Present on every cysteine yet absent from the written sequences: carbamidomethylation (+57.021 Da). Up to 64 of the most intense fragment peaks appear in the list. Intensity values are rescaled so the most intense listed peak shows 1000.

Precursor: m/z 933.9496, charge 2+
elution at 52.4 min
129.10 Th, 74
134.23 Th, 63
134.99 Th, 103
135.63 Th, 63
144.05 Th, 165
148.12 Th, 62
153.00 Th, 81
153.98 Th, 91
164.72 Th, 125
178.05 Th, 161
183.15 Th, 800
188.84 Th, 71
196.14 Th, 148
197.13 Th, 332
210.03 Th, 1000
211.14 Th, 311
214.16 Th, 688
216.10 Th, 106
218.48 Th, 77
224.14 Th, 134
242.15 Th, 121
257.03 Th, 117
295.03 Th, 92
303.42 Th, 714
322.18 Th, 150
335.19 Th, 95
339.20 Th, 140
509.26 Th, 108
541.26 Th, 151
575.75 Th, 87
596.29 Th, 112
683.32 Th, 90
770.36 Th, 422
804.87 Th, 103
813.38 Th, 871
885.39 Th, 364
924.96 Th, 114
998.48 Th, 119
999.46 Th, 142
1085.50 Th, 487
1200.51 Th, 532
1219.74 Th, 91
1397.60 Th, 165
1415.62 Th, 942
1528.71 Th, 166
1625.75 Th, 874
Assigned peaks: 335.19 y3 +STK, 509.26 y5 +SS, 596.29 y6 +S, 683.32 y7 +S, 770.36 y8 +S, 885.39 y9 +D, 1085.50 y11 +SL, 1200.51 y12 +D, 1415.62 y14 +SQ, 1528.71 y15 +I, 1625.75 y16 +P, 813.38 y16++, 242.15 b2 +QL, 339.20 b3 +P, 129.10 y1-H2O, 1397.60 y14-H2O, 804.87 y16-NH3++, 224.14 b2-H2O, 322.18 b3-NH3, 214.16 a2, 924.96 parent-H2O++, 183.15 int LP-CO, 211.14 int LP, 216.10 int SQ, 541.26 int PISQD
Best candidate: QLPISQDSLDSSSSSSTK
Conf.: near certain
Modifications: none
Monoisotopic mass: 1865.8854 Da
Precursor error: -0.4 ppm
Bond coverage: 11 of 17
Protein: [histone H3]-lysine(36) N-trimethyltransferase (Dvir\GJ13235, B4LGJ8)
Protein positions: 829-846
Protein's organism: Drosophila virilis
Observed mass: 1865.885 Da
Residues whose order the peaks leave open: Q1-L2, S5-Q6, S8-L9, S16-K18

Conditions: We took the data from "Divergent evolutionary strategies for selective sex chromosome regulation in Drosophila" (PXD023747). The sample analysed here came from Drosophila virilis. Recorded for this sample: treatment: FLAG-only control pull-down; extract: anti-FLAG affinity purification, on-bead tryptic digest. Proteins were proteolysed with trypsin. Tandem mass spectra were obtained on Q Exactive HF by means of HCD fragmentation.